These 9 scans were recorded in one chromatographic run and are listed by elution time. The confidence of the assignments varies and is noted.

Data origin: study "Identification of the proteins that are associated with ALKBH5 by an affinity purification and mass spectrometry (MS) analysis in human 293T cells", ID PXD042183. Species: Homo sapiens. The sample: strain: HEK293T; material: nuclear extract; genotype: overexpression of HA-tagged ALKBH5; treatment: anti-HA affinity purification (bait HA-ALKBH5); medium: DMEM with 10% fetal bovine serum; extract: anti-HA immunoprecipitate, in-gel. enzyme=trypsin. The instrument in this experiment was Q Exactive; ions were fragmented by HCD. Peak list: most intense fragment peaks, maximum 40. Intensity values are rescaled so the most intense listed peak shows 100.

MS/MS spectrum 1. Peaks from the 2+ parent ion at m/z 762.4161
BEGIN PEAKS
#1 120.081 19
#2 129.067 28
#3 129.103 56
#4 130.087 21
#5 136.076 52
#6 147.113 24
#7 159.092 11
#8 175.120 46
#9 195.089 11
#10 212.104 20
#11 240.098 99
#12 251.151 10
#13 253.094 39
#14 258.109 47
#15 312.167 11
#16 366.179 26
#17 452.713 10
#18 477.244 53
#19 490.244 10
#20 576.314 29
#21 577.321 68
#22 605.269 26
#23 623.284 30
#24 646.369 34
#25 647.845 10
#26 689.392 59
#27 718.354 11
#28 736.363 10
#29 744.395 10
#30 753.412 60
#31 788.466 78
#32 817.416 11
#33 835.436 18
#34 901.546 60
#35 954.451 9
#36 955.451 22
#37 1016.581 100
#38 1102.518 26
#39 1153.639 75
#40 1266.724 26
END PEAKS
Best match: (ac)-SQIHDIVLVGGSTR
Probability correct: 90%
Peak labels: 175.12 y1 | 477.24 y5 | 576.31 y6 | 689.39 y7 | 788.47 y8 | 901.55 y9 | 1016.58 y10 | 1153.64 y11 | 577.32 y11++ | 1266.72 y12 | 258.11 b2 | 623.28 b5 | 736.36 b6 | 835.44 b7 | 240.10 b2-H2O | 490.24 b4-H2O | 605.27 b5-H2O | 718.35 b6-H2O | 817.42 b7-H2O | 753.41 prec-H2O++ | 251.15 int IH | 253.09 int HD | 366.18 int IHD

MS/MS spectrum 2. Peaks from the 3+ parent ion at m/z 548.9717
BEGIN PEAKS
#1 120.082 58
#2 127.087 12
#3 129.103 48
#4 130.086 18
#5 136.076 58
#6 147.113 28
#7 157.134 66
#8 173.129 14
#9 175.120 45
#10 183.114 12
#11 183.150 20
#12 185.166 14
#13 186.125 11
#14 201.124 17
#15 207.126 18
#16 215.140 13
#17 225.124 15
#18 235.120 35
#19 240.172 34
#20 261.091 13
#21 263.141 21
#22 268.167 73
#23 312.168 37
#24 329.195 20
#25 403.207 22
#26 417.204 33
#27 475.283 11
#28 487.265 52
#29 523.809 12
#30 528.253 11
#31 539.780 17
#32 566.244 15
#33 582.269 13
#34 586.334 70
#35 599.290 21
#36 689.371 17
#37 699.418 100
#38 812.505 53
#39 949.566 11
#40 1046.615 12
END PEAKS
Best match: (+26)-LQMEAPHIIVGTPGR
Probability correct: 90%
Peak labels: 175.12 y1 | 329.20 y3 | 487.27 y5 | 586.33 y6 | 699.42 y7 | 812.51 y8 | 949.57 y9 | 475.28 y9++ | 1046.62 y10 | 523.81 y10++ | 689.37 y13++ | 268.17 b2 | 528.25 b4 | 599.29 b5 | 417.20 b7++ | 312.17 y3-NH3 | 240.17 a2 | 207.13 int PH-CO | 235.12 int PH | 261.09 int ME

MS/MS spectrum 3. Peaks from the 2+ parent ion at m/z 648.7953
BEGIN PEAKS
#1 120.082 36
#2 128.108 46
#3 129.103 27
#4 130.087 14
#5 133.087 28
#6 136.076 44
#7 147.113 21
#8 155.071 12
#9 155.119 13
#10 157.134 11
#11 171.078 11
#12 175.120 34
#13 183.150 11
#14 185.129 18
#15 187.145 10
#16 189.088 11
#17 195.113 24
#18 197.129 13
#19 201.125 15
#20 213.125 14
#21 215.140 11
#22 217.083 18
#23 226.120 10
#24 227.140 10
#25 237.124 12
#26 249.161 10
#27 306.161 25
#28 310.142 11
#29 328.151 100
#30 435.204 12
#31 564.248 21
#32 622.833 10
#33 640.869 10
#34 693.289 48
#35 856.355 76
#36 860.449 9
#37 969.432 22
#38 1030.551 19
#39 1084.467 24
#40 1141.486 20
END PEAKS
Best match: (ac)-LGDLYEEEMR
Probability correct: 85%
Peak labels: 175.12 y1 | 306.16 y2 | 435.20 y3 | 564.25 y4 | 693.29 y5 | 856.36 y6 | 969.43 y7 | 1084.47 y8 | 1141.49 y9 | 213.13 b2 | 328.15 b3 | 195.11 b2-H2O | 310.14 b3-H2O | 128.11 a1 | 185.13 a2 | 136.08 imm. Y

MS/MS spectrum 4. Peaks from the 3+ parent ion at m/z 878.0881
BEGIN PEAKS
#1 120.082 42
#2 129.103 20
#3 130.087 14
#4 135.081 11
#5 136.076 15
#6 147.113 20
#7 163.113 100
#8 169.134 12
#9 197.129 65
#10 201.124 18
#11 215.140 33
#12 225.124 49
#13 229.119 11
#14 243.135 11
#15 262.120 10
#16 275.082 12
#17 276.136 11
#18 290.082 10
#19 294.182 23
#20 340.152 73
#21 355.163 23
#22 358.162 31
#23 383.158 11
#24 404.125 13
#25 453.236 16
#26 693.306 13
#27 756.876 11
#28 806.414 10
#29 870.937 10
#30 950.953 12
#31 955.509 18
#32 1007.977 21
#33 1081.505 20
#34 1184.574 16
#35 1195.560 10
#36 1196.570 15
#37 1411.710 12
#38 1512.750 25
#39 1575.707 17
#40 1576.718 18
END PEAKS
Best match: (ac)-SLDLFNC(cam)EVTNLNDYRENVFK
Probability correct: 80%
Peak labels: 147.11 y1 | 294.18 y2 | 197.13 y3++ | 955.51 y7 | 1184.57 y9 | 1411.71 y11 | 1512.75 y12 | 756.88 y12++ | 806.41 y13++ | 870.94 y14++ | 950.95 y15++ | 1007.98 y16++ | 1081.51 y17++ | 1195.56 y19++ | 243.14 b2 | 358.16 b3 | 129.10 y1-H2O | 130.09 y1-NH3 | 225.12 b2-H2O | 340.15 b3-H2O | 453.24 b4-H2O | 215.14 a2 | 201.12 int VT | 229.12 int LD | 262.12 int FN | 275.08 int NC(cam) | 290.08 int C(cam)E | 404.13 int NC(cam)E | 120.08 imm. F | 136.08 imm. Y

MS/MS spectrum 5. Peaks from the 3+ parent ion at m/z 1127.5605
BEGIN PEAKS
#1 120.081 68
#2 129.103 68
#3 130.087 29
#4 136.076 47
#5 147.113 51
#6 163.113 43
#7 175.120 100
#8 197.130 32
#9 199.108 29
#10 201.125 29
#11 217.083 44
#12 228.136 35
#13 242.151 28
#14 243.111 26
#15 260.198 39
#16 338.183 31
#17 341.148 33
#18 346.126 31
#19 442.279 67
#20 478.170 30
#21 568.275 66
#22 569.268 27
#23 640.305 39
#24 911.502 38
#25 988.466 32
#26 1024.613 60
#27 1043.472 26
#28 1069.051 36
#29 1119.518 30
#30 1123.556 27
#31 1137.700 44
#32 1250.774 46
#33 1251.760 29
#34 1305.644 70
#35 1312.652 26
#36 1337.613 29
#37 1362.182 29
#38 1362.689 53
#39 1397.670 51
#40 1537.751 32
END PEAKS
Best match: ETGANLAIC(cam)QWGFDDEANHLLLQNNLPAVR selected as M+1
Probability correct: 50%
Other candidates: ETGAN(deam)LAIC(cam)QWGFDDEANHLLLQNNLPAVR (5%)
Peak labels (first sequence): 175.12 y1 | 442.28 y4 | 911.50 y8 | 1024.61 y9 | 1137.70 y10 | 1250.77 y11 | 1305.64 y22++ | 1362.18 y23++ | 1397.67 y24++ | 1537.75 y27-H2O++ | 341.15 b4-H2O | 568.28 b6-H2O | 569.27 b6-NH3 | 640.31 b7-NH3 | 243.11 int GAN | 120.08 imm. F | 1362.69 y23++ 13C

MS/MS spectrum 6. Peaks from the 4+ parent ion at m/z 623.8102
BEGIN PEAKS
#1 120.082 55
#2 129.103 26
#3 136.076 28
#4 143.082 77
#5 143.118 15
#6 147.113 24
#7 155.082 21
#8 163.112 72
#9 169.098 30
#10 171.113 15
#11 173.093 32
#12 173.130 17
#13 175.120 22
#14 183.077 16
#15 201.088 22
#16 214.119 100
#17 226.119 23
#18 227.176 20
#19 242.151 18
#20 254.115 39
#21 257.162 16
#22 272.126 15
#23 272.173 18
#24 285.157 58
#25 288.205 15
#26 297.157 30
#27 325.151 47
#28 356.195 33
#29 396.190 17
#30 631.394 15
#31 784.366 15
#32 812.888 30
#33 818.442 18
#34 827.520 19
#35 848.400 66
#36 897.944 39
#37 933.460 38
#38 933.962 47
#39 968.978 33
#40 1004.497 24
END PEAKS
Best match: EAAAAAAAAVAAAAAAAAAAEPYPVSGAK, carrying a calcium ion in place of two protons (+37.947 Da) at an undetermined site
Probability correct: 40%
Peak labels: 147.11 y1 | 818.44 y8 | 812.89 y18++ | 848.40 y19++ | 897.94 y20++ | 933.46 y21++ | 968.98 y22++ | 1004.50 y23++ | 201.09 b2 | 272.13 b3 | 129.10 y1-H2O | 257.16 y3-H2O | 183.08 b2-H2O | 254.12 b3-H2O | 325.15 b4-H2O | 396.19 b5-H2O | 173.09 a2 | 214.12 int AAA | 242.15 int AAV | 285.16 int AAAA | 136.08 imm. Y | 933.96 y21++ 13C

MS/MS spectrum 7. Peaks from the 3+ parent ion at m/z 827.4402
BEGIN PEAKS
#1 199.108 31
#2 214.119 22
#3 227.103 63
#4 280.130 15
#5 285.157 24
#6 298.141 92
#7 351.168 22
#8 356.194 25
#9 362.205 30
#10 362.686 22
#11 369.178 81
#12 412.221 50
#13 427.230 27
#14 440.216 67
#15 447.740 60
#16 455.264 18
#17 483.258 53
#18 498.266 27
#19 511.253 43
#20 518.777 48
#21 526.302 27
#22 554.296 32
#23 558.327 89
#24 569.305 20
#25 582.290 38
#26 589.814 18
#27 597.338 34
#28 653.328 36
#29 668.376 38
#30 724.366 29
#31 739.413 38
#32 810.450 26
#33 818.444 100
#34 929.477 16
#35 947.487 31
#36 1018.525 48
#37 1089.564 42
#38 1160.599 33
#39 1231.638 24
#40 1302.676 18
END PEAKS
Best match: (+26)-EAAAAAAAAVAAAAAAAAAAEPYPVSGAK
Probability correct: 90%
Peak labels: 362.21 y4 | 558.33 y6 | 818.44 y8 | 947.49 y9 | 1018.53 y10 | 1089.56 y11 | 1160.60 y12 | 1231.64 y13 | 1302.68 y14 | 227.10 b2 | 298.14 b3 | 369.18 b4 | 440.22 b5 | 511.25 b6 | 582.29 b7 | 653.33 b8 | 724.37 b9 | 929.48 y9-H2O | 280.13 b3-H2O | 351.17 b4-H2O | 199.11 a2 | 412.22 a5 | 483.26 a6 | 554.30 a7 | 214.12 int AAA | 285.16 int AAAA

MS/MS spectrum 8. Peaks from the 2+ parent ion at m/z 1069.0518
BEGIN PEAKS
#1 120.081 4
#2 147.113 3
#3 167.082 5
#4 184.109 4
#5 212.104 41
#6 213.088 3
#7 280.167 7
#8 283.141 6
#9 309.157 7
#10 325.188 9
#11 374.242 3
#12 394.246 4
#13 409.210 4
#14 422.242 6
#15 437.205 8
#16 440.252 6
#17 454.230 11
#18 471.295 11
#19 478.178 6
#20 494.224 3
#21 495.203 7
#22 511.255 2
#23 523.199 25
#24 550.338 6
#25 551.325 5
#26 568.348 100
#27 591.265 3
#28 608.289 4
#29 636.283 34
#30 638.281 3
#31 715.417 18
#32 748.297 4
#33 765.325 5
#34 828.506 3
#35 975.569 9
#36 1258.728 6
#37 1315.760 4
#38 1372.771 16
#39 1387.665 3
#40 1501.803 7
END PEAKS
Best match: C(pyrocam)PAPNLEGGPSVFIFPPNIK
Probability correct: 70%
Peak labels: 147.11 y1 | 374.24 y3 | 471.30 y4 | 568.35 y5 | 715.42 y6 | 828.51 y7 | 975.57 y8 | 1258.73 y11 | 1372.77 y13 | 1501.80 y14 | 523.20 b5 | 636.28 b6 | 765.33 b7 | 551.33 y5-NH3 | 748.30 b7-NH3 | 495.20 a5 | 608.29 a6 | 184.11 int PN-CO | 212.10 int PN | 283.14 int APN | 309.16 int PPN | 325.19 int PNL | 422.24 int PPNI | 454.23 int PNLE | 511.26 int PNLEG | 120.08 imm. F

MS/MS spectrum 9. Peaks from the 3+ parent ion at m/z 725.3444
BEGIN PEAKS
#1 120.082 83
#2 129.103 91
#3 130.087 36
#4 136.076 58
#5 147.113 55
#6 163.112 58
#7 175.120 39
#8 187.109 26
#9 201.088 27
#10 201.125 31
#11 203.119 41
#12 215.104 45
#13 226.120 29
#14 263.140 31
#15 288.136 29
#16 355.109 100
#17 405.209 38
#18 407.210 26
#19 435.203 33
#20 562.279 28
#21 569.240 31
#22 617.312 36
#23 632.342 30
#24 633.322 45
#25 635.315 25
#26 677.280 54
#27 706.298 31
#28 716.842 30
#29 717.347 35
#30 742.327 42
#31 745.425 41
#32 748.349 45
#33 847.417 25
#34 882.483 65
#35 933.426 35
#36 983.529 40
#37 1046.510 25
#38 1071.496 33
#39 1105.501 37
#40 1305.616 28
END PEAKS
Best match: (ac)-TAFDEAIAELDTLSEESYK
Probability correct: 35%
Peak labels: 147.11 y1 | 742.33 y6 | 1071.50 y9 | 215.10 b2 | 677.28 b6 | 129.10 y1-H2O | 130.09 y1-NH3 | 187.11 a2 | 120.08 imm. F | 136.08 imm. Y